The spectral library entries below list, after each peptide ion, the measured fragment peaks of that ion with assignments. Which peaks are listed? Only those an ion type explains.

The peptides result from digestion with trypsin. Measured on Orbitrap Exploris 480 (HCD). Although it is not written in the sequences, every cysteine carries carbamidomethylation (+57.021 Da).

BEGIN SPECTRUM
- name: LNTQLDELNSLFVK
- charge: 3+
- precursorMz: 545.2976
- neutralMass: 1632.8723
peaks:
(120.082, 54) (Imm-F)
(130.087, 46) (y1-17)
(147.114, 50) (y1)
(211.109, 24) (b2-17)
(228.136, 58) (b2)
(230.116, 36) (internal TQ)
(245.079, 53) (internal DE)
(246.183, 48) (y2)
(315.168, 39) (internal LNS)
(348.194, 35) (internal SLF)
(393.253, 85) (y3)
(439.234, 33) (b4-18)
(506.338, 32) (y4)
(593.371, 59) (y5)
(690.392, 32) (y6-17)
(707.414, 100) (y6)
(797.378, 34) (b7-17)
(814.401, 28) (b7)
(820.500, 30) (y7)
END SPECTRUM
Assignment confidence: 0.99

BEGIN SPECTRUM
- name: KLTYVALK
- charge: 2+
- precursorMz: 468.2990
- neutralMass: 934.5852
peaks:
(129.103, 100) (y1-18)
(130.087, 23) (y1-17)
(136.077, 6) (Imm-Y)
(147.114, 32) (y1)
(214.194, 4) (a2)
(224.179, 4) (b2-18)
(225.162, 6) (b2-17)
(237.124, 4) (internal TY-28)
(242.189, 7) (b2)
(260.199, 14) (y2)
(263.141, 3) (internal YV)
(265.121, 9) (internal TY)
(331.236, 13) (y3)
(334.179, 4) (internal YVA)
(360.195, 6) (internal LTY-18)
(364.188, 13) (internal TYV)
(378.206, 5) (internal LTY)
(430.306, 5) (y4)
(435.226, 14) (internal TYVA)
(459.789, 14) (p-17^2)
(477.276, 4) (internal LTYV)
(588.345, 3) (b5-17)
(593.370, 11) (y5)
(605.371, 5) (b5)
(676.409, 12) (b6)
(694.418, 47) (y6)
(789.491, 5) (b7)
(807.503, 36) (y7)
END SPECTRUM
Assignment confidence: 0.99